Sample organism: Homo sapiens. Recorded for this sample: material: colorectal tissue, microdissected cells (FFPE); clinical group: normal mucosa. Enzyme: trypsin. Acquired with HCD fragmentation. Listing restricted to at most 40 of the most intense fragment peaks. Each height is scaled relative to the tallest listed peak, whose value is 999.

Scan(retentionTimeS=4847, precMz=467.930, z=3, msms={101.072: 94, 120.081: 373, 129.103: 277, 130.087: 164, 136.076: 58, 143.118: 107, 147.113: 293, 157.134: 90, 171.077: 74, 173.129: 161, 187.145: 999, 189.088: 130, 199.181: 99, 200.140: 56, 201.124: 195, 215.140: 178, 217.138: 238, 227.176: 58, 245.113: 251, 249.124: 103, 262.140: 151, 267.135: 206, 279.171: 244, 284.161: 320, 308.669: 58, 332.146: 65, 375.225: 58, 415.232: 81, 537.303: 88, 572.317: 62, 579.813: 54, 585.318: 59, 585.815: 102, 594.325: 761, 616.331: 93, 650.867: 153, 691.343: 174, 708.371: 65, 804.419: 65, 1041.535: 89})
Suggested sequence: TLNIRTSPGSLDK, almost certain
Molecular formula: C59H104N18O21
Theoretical neutral mass: 1400.7623 Da
Explained intensity: 62%
From protein: Ribosome-recycling factor, mitochondrial (MRRF, Q96E11)
Position in protein: 106-118
Protein's organism: Homo sapiens
Precursor neutral mass: 1400.768 Da
Residues whose order the peaks leave open: I4-R5, T6-S7, P8-S10
Fragment annotation: a2 (187.145); y11(2+) (594.325); y1 (147.113); y1-H2O (129.103); y2-NH3 (245.113); int SL (201.124); b2 (215.140); y1-NH3 (130.087); int SL-CO (173.129); y12(2+) (650.867); y2 (262.140); int TS (189.088); y11-NH3(2+) (585.815); y6 (616.331); y10(2+) (537.303); int TS-H2O (171.077); y8 (804.419); y11-H2O(2+) (585.318); y6(2+) (308.669); y3 (375.225)